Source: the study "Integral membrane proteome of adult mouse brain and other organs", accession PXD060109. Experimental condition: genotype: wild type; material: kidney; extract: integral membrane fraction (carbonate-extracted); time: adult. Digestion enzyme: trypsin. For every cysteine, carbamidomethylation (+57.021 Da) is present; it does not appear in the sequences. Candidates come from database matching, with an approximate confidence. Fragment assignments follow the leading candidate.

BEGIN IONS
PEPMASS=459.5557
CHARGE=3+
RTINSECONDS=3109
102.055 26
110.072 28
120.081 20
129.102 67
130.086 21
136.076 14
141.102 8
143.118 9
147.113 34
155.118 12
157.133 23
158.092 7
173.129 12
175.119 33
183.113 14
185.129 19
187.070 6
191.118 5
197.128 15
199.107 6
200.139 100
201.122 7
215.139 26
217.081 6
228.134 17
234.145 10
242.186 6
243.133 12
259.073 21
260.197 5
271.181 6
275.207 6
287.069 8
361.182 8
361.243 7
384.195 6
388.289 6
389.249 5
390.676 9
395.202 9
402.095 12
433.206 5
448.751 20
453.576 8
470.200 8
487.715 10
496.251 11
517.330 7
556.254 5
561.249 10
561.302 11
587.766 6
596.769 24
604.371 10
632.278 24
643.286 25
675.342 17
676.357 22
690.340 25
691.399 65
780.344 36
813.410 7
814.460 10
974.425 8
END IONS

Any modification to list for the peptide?
No, none.

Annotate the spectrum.
780.344: y6
175.119: y1
110.072: immonium H
643.286: y5
596.769: y10++
157.133: a2
120.081: immonium F
185.129: b2
136.076: immonium Y
561.249: y9++
487.715: y8++
390.676: y6++
974.425: y8
158.092: y1-NH3
587.766: y10-H2O++
556.254: y4

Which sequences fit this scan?
#1 IAAFGHHSYSMR (prob. 0.99)

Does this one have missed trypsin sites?
No.

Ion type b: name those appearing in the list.
b2.